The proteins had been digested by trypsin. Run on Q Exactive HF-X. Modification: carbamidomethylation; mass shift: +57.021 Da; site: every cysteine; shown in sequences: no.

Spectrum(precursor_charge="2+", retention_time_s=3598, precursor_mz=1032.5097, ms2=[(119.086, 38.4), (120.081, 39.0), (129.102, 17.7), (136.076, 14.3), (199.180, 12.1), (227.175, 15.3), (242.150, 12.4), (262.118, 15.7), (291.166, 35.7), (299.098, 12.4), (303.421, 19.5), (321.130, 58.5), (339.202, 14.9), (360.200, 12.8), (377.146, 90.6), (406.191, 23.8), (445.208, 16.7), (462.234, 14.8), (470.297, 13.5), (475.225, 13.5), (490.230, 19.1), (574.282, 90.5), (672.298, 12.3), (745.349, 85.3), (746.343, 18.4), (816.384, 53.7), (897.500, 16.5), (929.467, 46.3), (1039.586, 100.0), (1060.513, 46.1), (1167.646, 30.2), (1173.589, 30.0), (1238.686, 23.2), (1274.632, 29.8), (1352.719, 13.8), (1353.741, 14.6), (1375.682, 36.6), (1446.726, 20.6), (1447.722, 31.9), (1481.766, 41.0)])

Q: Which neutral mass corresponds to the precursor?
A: Using (m/z − 1.00728) × 2, the mass is 2063.005 Da.

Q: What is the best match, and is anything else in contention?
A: FNDLQATTLMLAGNPADSGK (very strong)

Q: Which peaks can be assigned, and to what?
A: 291.166 y3 +SGK | 406.191 y4 +D | 574.282 y6 +PA | 745.349 y8 +GN | 816.384 y9 +A | 929.467 y10 +L | 1060.513 y11 +M | 1173.589 y12 +L | 1274.632 y13 +T | 1375.682 y14 +T | 1446.726 y15 +A | 262.118 b2 +FN | 377.146 b3 +D | 490.230 b4 +L | 129.102 y1-H2O | 672.298 b6-NH3 | 462.234 a4 | 242.150 int. LQ | 120.081 F immonium | 1447.722 y15 iso1
Another precursor seems to contribute: IIAATIENAQPILQIDNAR, 2+, precursor 1032.58. Ions: 227.175 b2 | 360.200 y3 | 470.297 b5 | 475.225 y4 | 897.500 b9 | 1039.586 y9 | 1167.646 y10 | 1238.686 y11 | 1352.719 y12 | 1481.766 y13